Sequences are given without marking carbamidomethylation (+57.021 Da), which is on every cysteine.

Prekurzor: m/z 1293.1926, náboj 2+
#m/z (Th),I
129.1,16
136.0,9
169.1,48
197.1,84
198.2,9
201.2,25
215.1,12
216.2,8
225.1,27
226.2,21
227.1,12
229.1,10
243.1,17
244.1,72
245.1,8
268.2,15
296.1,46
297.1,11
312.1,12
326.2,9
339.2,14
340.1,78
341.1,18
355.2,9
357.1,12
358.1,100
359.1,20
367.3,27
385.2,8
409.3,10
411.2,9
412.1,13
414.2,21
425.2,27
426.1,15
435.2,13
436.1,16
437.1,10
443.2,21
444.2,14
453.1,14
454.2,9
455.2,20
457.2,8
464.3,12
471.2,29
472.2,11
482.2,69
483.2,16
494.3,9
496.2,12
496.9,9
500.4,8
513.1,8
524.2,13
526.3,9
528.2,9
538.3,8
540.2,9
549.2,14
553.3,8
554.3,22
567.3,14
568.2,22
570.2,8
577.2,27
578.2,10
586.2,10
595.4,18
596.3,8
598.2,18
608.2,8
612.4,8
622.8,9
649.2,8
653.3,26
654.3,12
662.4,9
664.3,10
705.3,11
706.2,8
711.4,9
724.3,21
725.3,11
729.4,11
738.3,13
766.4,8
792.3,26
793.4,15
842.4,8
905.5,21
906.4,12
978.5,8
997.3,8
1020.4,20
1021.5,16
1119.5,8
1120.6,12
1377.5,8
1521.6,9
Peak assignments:
- y2, 244.1
- y3, 357.1
- y4, 414.2
- y5, 577.2
- y6, 705.3
- y7, 792.3
- y8, 905.5
- y9, 1020.4
- y10, 1119.5
- b2, 243.1
- b3, 358.1
- b4, 471.2
- b5, 568.2
- b7, 766.4
- y3-H2O, 339.2
- b2-H2O, 225.1
- b3-H2O, 340.1
- b4-H2O, 453.1
- b6-H2O, 649.2
- a2, 215.1
- a4, 443.2
- a5, 540.2
- a7, 738.3
- imm. Y, 136.0
- b3 isotope, 359.1
- b4 isotope, 472.2
- y5 isotope, 578.2
- y7 isotope, 793.4
- y8 isotope, 906.4
- y9 isotope, 1021.5
Best match: ELDIPVVADLGSGSLVDLSQYGLPK (high, 99%)
Modifications: none
Formula: C116H189N27O39
Theoretical neutral mass: 2584.3636 Da
Error: +2.7 ppm
Explained intensity: 39%
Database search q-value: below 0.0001
Observed mass: 2584.371 Da

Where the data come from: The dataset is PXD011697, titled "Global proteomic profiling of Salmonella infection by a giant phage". Organism: Salmonella phage SPN3US. Sample conditions: material: cells; medium: M9CA medium with glucose. Proteolytic enzyme: trypsin. MS/MS acquired on Orbitrap Fusion Lumos. Fragment tolerance: 0.5 m/z.